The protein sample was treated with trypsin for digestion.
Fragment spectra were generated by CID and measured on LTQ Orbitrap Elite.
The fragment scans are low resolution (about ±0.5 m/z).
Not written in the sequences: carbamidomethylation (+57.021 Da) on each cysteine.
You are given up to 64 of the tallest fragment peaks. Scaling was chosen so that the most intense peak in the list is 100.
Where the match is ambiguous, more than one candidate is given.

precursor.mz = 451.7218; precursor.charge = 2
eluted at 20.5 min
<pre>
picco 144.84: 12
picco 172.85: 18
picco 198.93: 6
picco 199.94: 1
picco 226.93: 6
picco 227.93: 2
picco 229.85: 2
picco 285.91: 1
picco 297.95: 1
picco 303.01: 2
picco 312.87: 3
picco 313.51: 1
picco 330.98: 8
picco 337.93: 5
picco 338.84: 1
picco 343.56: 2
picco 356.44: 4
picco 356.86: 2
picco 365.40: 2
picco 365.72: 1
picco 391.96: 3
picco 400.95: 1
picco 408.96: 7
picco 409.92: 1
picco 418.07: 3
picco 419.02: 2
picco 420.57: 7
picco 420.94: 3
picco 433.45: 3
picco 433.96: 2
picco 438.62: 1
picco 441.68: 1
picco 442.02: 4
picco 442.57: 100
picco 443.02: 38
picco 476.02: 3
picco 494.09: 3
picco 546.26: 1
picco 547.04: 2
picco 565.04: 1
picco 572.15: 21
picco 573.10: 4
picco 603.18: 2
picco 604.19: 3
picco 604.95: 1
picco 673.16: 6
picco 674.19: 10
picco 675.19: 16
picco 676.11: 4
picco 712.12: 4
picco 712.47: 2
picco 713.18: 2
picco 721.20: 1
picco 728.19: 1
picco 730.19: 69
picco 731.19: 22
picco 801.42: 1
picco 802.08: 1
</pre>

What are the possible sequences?
TAGTYAYR
Reliability: 99%

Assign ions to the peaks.
442.57 (prec-H2O(2+)), 730.19 (y6), 731.19 (y6+i), 572.15 (y4), 172.85 (b2), 144.84 (a2), 330.98 (b4), 408.96 (y3), 673.16 (y5), 337.93 (y2), 573.10 (y4+i), 712.12 (y6-H2O), 494.09 (b5), 476.02 (b5-H2O), 303.01 (a4), 409.92 (y3+i)